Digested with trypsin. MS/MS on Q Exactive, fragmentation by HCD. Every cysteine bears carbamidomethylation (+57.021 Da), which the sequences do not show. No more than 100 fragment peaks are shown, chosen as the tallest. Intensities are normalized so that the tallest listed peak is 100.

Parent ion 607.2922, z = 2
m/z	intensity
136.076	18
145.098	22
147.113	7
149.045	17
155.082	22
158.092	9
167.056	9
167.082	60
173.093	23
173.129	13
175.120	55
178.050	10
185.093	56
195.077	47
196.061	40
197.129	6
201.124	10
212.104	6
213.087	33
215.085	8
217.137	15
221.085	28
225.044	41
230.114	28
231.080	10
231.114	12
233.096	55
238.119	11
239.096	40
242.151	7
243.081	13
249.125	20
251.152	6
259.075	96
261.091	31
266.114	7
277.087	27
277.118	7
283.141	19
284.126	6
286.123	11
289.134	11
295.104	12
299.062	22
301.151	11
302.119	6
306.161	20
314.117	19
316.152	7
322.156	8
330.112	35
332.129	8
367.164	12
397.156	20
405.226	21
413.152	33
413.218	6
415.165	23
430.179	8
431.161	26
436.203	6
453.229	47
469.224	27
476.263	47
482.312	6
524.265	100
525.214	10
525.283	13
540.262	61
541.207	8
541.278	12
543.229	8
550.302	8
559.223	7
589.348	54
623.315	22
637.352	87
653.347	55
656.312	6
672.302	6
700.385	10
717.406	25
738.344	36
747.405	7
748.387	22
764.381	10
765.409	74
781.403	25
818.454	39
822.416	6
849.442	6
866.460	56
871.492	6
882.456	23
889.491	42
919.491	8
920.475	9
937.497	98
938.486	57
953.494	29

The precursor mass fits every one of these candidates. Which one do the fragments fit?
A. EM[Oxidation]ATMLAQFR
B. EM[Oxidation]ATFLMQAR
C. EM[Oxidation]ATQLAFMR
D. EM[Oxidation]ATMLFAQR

C = EM[Oxidation]ATQLAFMR. For the b and y ions, the match counts are 5 for A, 5 for B, 9 for C and 5 for D.

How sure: 0.99
Peak annotations: 524.265 -> y4, 937.497 -> y8, 259.075 -> b2-H2O, 637.352 -> y5, 765.409 -> y6, 866.460 -> y7, 175.120 -> y1, 453.229 -> y3, 330.112 -> b3-H2O, 213.087 -> b2-CH4SO, 277.087 -> b2, 431.161 -> b4-H2O, 748.387 -> y6-NH3, 306.161 -> y2, 283.141 -> int ATQ-H2O, 301.151 -> int ATQ, 289.134 -> y2-NH3, 920.475 -> y8-NH3, 158.092 -> y1-NH3, 919.491 -> y8-H2O, 559.223 -> b5-H2O, 284.126 -> b3-CH4SO, 436.203 -> y3-NH3, 672.302 -> b6-H2O